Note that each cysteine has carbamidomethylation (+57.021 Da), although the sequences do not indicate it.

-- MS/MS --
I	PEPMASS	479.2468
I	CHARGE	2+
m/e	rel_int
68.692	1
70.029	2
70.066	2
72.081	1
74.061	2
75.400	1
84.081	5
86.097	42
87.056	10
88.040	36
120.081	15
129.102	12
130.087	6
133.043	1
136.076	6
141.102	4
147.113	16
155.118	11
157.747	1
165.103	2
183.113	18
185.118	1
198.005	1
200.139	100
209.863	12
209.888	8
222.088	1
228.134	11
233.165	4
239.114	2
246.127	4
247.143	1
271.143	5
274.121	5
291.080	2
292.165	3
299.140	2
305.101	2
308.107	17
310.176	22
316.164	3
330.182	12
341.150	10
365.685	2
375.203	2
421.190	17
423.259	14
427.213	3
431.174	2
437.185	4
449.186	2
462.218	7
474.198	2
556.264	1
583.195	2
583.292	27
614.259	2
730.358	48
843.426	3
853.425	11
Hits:
* NLFCLYK: 0.99
Modified residues: only the fixed ones
Calculated monoisotopic mass: 956.4790 Da
Precursor mass error: +0.1 ppm
Intensity explained: 68%
Backbone bonds with an ion: 5 of 6
Precursor neutral mass: 956.479 Da
Annotated peaks: 200.14 (a2) | 730.36 (y5) | 86.10 (immonium L/I) | 583.29 (y4) | 310.18 (y2) | 421.19 (internal LFC) | 308.11 (internal FC) | 147.11 (y1) | 120.08 (immonium F) | 423.26 (y3) | 129.10 (y1-H2O) | 228.13 (b2) | 87.06 (a1) | 130.09 (y1-NH3) | 136.08 (immonium Y) | 84.08 (immonium K-NH3) | 274.12 (internal CL) | 437.19 (internal CLY) | 246.13 (internal CL-CO) | 292.17 (y2-H2O) | 375.20 (b3) | 365.69 (y5^2) | 133.04 (immonium C(cam))

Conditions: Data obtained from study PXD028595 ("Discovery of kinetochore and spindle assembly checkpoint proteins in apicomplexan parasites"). The specimen is from Plasmodium berghei anka. The study seeks kinetochore and spindle assembly checkpoint proteins in apicomplexan parasites, which lack most canonical kinetochore components. Tagged candidate proteins in Plasmodium berghei were immunoprecipitated and their interacting partners identified by LC-MS/MS, leading to nine new apicomplexan kinetochore proteins. The sample: strain: ANKA; extract: immunoprecipitation (on-bead digest). The instrument in this experiment was Q Exactive HF.